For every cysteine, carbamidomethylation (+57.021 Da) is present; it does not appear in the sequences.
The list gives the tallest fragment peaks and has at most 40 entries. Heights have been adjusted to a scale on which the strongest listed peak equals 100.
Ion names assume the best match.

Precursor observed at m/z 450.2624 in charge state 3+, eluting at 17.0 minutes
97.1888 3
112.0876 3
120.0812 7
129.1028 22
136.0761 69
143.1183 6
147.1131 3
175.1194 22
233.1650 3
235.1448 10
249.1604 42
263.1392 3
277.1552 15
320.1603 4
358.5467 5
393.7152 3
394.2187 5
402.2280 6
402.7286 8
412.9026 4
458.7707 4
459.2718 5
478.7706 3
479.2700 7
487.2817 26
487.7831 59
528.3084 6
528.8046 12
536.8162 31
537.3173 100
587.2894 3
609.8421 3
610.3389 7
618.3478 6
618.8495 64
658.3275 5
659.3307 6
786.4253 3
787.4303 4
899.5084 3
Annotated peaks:
175.1194,y1 +R
402.2280,y7 2+
458.7707,y8 2+ +I
487.2817,y9 2+ +G
536.8162,y10 2+ +V
618.3478,y11 2+ +Y
277.1552,b2 +IY
587.2894,y5-NH3
658.3275,y6-NH3
786.4253,y7-NH3
393.7152,y7-NH3 2+
899.5084,y8-NH3
478.7706,y9-NH3 2+
249.1604,a2
235.1448,int(YV-CO)
263.1392,int(YV)
320.1603,int(YVG)
112.0876,Imm-R-NH3
136.0761,Imm-Y
Likeliest peptide: IYVGIKAGRSER - confident, 99%
Modified residues: none; Formula: C59H101N19O17; Error: +2.3 ppm; Share of listed intensity explained: 43%; Bonds covered: 6 of 11; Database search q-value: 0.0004; Source protein: Vitellogenin A (VgA, A0A1L5LBJ0); Order not shown by the fragments: K6-E11

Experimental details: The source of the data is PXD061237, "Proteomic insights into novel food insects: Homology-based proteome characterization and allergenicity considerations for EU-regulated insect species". The sample: material: dried whole insect powder. Protease used: trypsin. The spectra were recorded on Q Exactive HF.